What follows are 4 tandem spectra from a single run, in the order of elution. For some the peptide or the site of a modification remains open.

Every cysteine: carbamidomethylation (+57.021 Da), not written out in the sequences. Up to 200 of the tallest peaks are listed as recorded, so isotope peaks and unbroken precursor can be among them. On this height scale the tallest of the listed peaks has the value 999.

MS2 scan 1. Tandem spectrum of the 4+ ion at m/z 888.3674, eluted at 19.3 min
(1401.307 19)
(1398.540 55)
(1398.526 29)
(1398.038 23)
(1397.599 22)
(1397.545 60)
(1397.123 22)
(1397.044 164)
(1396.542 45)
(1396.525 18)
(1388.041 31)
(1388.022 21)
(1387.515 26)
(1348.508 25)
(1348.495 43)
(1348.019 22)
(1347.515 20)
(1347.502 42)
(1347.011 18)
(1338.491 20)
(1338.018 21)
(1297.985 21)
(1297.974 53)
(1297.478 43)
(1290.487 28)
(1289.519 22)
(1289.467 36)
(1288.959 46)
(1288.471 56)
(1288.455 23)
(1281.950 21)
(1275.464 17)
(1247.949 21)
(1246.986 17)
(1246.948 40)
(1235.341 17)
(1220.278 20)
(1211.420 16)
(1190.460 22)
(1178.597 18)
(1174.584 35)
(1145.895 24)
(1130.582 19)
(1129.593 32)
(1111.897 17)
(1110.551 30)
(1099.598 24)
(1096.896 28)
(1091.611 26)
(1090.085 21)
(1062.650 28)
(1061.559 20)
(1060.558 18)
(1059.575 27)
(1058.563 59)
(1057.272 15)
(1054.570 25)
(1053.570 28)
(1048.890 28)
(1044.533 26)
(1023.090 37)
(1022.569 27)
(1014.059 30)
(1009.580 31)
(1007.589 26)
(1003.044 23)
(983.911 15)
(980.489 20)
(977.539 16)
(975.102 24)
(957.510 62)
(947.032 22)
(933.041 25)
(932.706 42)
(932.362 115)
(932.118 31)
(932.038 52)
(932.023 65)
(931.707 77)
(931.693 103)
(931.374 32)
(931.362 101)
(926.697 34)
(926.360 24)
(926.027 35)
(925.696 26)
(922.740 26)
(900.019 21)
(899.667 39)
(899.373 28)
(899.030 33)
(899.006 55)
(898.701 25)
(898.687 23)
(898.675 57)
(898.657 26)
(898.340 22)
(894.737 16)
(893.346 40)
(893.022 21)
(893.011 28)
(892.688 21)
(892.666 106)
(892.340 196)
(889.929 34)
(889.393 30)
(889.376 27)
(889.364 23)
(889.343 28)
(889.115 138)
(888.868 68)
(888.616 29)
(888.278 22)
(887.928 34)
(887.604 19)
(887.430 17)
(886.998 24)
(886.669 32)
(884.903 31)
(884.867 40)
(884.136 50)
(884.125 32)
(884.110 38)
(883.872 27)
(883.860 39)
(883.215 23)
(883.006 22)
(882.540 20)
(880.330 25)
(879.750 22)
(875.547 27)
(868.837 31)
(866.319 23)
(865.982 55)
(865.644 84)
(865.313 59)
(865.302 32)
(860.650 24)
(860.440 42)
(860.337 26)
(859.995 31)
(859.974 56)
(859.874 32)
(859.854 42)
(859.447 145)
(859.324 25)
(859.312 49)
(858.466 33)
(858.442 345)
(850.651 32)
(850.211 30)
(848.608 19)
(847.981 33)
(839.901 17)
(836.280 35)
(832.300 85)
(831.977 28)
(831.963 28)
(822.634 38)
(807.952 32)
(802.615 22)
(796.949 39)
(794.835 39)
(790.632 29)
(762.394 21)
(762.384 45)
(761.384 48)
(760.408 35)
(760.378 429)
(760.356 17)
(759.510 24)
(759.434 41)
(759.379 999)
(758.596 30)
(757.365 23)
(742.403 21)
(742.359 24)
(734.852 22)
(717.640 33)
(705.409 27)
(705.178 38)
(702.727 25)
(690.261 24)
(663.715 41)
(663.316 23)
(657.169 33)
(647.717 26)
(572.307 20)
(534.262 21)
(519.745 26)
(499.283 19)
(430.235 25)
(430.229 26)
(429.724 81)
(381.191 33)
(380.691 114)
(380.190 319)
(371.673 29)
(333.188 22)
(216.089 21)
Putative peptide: unknown
Precursor neutral mass: 3549.440 Da

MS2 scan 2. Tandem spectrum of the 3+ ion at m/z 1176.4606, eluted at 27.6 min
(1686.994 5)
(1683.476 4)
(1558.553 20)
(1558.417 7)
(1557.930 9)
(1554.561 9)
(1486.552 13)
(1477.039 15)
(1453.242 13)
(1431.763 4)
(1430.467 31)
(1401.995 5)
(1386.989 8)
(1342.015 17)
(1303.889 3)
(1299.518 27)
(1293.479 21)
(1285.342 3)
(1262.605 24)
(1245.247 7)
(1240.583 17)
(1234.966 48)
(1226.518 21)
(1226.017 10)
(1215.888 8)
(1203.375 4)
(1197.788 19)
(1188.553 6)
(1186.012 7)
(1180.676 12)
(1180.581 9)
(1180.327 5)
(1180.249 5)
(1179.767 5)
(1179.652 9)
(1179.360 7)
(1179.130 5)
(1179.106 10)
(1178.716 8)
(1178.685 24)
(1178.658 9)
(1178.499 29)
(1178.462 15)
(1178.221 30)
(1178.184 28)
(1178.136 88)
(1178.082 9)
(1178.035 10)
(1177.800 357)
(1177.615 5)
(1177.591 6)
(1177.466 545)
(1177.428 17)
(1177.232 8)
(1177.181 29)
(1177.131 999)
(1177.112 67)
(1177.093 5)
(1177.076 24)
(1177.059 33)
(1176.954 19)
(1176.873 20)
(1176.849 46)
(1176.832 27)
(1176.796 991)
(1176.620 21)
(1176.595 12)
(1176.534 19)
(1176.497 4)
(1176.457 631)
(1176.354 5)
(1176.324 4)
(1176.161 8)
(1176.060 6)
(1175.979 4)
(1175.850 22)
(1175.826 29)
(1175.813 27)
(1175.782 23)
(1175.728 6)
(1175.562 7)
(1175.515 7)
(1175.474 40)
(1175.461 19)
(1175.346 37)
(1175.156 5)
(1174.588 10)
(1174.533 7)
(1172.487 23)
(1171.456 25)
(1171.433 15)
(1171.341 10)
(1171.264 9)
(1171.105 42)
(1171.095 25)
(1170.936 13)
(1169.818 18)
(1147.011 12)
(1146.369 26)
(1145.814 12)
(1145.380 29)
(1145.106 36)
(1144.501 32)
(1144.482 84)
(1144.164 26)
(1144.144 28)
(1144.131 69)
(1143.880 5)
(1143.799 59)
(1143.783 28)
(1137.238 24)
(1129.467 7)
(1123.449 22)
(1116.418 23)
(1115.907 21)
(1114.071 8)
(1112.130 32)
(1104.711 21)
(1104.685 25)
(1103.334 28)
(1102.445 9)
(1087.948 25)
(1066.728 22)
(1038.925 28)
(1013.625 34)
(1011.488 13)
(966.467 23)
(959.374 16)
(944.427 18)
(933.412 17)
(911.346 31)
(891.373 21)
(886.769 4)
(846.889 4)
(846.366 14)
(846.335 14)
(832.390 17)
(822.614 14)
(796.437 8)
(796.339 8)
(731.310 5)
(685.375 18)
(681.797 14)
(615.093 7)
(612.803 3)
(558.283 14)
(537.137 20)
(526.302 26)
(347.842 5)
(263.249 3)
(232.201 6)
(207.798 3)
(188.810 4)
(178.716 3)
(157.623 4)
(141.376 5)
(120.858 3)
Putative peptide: unknown
Precursor neutral mass: 3526.360 Da

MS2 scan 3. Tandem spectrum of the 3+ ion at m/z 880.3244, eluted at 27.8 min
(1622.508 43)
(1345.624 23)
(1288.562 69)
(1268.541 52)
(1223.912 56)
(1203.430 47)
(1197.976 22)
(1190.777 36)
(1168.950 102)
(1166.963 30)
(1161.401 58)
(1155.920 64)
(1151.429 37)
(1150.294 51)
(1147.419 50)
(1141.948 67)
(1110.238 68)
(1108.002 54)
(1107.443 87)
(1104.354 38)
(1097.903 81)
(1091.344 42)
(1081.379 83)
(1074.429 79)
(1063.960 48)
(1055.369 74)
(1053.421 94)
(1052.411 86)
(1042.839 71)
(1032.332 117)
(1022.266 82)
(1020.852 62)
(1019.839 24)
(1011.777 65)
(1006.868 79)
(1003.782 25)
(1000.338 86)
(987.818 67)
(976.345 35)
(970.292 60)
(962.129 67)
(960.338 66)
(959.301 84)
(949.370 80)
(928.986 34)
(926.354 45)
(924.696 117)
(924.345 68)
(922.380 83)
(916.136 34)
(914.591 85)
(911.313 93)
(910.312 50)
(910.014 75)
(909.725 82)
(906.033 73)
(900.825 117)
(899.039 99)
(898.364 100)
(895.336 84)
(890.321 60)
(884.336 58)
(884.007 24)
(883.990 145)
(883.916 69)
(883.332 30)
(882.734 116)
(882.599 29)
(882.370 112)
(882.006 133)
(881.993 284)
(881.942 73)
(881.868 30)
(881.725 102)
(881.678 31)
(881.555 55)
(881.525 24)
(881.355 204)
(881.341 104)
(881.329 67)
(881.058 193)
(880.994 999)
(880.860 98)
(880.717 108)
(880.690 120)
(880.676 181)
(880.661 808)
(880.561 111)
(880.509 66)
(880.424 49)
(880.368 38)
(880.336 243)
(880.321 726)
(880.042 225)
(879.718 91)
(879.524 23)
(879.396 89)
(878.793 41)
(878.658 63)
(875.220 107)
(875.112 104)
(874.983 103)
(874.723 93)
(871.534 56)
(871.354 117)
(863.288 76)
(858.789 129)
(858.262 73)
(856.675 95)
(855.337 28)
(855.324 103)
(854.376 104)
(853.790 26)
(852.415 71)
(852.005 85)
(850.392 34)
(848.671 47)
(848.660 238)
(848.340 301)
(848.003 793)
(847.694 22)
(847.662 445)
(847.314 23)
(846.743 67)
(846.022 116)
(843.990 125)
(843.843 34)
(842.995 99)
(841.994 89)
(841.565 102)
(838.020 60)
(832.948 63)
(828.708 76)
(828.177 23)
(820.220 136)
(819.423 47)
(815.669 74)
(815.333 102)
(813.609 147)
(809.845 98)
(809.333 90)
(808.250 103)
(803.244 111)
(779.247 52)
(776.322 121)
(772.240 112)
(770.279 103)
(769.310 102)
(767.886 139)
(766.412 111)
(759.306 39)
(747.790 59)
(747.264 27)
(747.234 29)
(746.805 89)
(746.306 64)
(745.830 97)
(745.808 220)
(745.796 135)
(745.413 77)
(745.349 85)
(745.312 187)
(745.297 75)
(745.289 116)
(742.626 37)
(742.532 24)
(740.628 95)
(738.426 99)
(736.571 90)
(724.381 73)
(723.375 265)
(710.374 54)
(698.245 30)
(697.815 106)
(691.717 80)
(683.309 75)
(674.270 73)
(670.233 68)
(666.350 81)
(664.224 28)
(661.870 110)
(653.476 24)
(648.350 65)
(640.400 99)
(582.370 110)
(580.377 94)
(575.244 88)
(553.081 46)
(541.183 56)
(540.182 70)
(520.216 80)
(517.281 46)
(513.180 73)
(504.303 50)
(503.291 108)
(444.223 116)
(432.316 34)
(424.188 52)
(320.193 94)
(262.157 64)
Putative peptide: S[Phospho]RSESDLS[Phospho]QPES[Phospho]DEEGYALSGR
Match confidence: 40%
Other contenders: SRS[Phospho]ESDLS[Phospho]QPES[Phospho]DEEGYALSGR - 35%; SRSES[Phospho]DLS[Phospho]QPES[Phospho]DEEGYALSGR - 20%
Precursor neutral mass: 2637.951 Da
Explained peaks (first sequence): 848.003 = prec-H3PO4+++ iso1, 880.321 = prec+++, 847.662 = prec-H3PO4+++, 848.340 = prec-H3PO4+++ iso2, 723.375 = y7, 772.240 = b12++, 503.291 = y5, 855.324 = b7, 1053.421 = b9-H3PO4 iso1, 809.333 = y14++, 1052.411 = b9-H3PO4, 666.350 = y6, 949.370 = y16++, 1006.868 = y17++, 745.297 = y13++, 1055.369 = b18-H3PO4++, 724.381 = y7 iso1, 852.415 = y8, 540.182 = b4, 924.345 = b8-H3PO4, 648.350 = y6-H2O, 1223.912 = b21-H2O++, 848.671 = prec-H3PO4+++ iso3, 1104.354 = b18++, 843.843 = y15-H3PO4++, 1019.839 = b17-H3PO4++

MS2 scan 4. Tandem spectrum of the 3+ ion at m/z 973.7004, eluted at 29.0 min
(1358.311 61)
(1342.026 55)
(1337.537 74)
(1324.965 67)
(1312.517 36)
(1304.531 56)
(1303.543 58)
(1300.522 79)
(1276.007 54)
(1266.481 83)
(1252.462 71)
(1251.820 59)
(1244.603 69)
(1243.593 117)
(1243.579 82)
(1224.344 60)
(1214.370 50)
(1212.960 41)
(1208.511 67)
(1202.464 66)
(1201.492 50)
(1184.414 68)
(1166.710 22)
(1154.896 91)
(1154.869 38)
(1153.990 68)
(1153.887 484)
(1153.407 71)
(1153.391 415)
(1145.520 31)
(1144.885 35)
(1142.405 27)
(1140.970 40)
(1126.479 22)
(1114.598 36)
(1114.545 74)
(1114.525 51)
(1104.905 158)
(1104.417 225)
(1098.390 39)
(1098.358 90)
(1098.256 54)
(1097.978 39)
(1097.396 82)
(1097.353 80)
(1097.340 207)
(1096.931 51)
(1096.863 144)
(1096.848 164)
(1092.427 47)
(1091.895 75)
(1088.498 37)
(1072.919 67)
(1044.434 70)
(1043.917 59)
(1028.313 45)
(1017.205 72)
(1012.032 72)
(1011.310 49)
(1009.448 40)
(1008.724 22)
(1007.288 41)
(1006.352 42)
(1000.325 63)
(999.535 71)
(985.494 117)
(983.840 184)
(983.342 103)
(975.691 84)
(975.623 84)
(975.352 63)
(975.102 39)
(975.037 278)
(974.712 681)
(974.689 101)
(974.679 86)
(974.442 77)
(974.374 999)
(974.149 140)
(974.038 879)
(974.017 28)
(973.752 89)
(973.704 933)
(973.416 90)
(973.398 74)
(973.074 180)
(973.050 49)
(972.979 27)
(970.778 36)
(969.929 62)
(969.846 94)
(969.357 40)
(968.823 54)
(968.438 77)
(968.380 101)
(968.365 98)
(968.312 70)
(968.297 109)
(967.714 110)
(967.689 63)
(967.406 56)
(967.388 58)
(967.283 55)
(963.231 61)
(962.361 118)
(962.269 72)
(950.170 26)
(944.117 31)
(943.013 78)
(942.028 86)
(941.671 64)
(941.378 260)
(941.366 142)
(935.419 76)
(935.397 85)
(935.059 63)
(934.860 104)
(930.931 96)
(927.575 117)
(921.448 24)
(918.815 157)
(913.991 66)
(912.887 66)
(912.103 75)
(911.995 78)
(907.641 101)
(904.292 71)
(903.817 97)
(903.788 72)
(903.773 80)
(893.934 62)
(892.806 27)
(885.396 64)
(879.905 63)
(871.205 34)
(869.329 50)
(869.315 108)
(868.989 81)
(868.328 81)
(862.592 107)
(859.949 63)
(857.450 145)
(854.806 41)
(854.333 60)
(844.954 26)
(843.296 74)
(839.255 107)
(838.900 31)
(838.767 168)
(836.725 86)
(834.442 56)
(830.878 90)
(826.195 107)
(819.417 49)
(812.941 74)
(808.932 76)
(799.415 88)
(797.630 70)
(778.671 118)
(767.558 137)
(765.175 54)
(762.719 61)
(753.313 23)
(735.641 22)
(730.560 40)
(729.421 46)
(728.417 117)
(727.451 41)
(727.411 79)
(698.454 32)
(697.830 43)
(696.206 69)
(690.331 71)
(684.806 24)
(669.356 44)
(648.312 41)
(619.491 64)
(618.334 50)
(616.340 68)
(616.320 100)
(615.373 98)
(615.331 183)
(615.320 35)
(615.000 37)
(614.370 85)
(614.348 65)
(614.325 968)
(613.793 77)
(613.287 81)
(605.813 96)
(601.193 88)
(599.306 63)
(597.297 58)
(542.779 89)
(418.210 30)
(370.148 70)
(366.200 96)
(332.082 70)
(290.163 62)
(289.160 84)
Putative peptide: S[Phospho]QTTTERDS[Phospho]DT[Phospho]DVEEEELPVENR
Match confidence: 15%
Other contenders: S[Phospho]QTT[Phospho]TERDS[Phospho]DTDVEEEELPVENR - 10%; S[Phospho]QTTT[Phospho]ERDS[Phospho]DTDVEEEELPVENR - 10%; S[Phospho]QT[Phospho]TTERDS[Phospho]DTDVEEEELPVENR - 10%
Precursor neutral mass: 2918.079 Da
Explained peaks (first sequence): 974.374 = prec+++ iso2, 614.325 = y5, 973.704 = prec+++, 974.038 = prec+++ iso1, 1153.887 = b18++ iso1, 1153.391 = b18++, 1104.417 = b18-H3PO4++, 983.840 = b16-H3PO4++ iso1, 838.767 = b13++, 1096.848 = b17++, 918.815 = b15-H3PO4++, 985.494 = y8, 983.342 = b16-H3PO4++, 289.160 = y2, 1243.579 = y10, 613.287 = y10-H2O++, 727.411 = y6, 613.793 = y10-H2O++ iso1, 1114.545 = y9, 1202.464 = b20-H3PO4++, 967.689 = prec-H2O+++, 597.297 = y5-NH3, 1312.517 = y21++, 1144.885 = b18-NH3++, 418.210 = y3

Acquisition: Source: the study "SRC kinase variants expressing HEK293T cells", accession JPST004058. Taxon: Homo sapiens. Experimental condition: strain: HEK293T; material: cell lysate; extract: TiO2 phosphopeptide enrichment; genotype: GFP only (control). Peptides were produced with trypsin as the protease.